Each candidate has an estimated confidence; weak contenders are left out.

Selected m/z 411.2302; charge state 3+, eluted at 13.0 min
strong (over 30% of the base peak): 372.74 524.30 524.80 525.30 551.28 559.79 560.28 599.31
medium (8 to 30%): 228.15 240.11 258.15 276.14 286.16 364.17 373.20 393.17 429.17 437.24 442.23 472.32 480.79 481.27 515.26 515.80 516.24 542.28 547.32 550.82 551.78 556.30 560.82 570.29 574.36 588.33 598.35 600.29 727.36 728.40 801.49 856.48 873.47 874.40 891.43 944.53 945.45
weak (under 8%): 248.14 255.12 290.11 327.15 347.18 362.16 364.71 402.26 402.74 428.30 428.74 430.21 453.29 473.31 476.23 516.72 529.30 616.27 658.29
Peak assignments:
ion	m/z
y2	290.11
y6^2	372.74
y7	873.47
y7^2	437.24
y8^2	480.79
y9^2	524.30
y10^2	559.79
b10^2	529.30
y4-NH3	542.28
b6-H2O or y5-H2O	598.35
y7 13C	874.40
First choice: LASSEKGIRDR [confident, 99%]
Molecular formula: C50H90N18O18
Calculated mass: 1230.6680 Da
Backbone bonds with an ion: 7 of 10
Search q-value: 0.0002
Observed mass: 1230.669 Da
Residues whose order the peaks leave open: K6-R9

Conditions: Sample: Homo sapiens. Conditions of this sample: strain: HEK293A; material: cells; genotype: co-transfected NTD-RRP1B and CTD-PP1g split TurboID; treatment: biotin labeling; time: 4 h biotin labeling; extract: streptavidin affinity purification, on-bead digestion. Digestion was done with trypsin. Peptides were fragmented with HCD and the spectra were recorded on LTQ Orbitrap. MS2 resolution: low (0.5 m/z tolerance).